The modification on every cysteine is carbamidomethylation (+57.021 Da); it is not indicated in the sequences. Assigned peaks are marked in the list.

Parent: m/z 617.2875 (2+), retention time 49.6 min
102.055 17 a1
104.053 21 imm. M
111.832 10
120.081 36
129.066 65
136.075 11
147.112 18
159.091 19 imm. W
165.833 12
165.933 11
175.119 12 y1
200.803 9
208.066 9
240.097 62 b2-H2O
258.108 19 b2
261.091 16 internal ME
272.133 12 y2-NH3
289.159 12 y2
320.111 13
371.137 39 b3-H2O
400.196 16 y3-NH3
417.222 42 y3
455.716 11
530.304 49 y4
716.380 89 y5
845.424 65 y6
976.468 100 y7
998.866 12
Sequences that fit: {"EQMEWLQNR": "99%"}
PTMs: none
Formula: C52H80N16O17S
Theoretical neutral mass: 1232.5608 Da
Error: -0.3 ppm
Share of listed intensity explained: 73%
Cleavages seen: 7 of 8
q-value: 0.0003
Protein match: Dihydroorotase (pyrC, A0AAP7N8T9)
Residues whose order the peaks leave open: E1-Q2

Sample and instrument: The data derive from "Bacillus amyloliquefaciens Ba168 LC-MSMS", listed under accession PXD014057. In terms of species, the sample is from Bacillus amyloliquefaciens. Culture supernatant proteins precipitated with ammonium sulfate, FASP digestion with trypsin, C18 desalting; nanoLC-MS/MS on C18 (60 min gradient) with Q Exactive, positive mode, data-dependent top10 HCD. Sample details: strain: Ba168 (CGMCC 6462); material: culture supernatant proteins; medium: inorganic nitrogen medium (glucose, ammonium sulfate); time: 72 h; extract: ammonium sulfate precipitate, tryptic digest. Proteins were digested with trypsin. Acquisition was done on Q Exactive.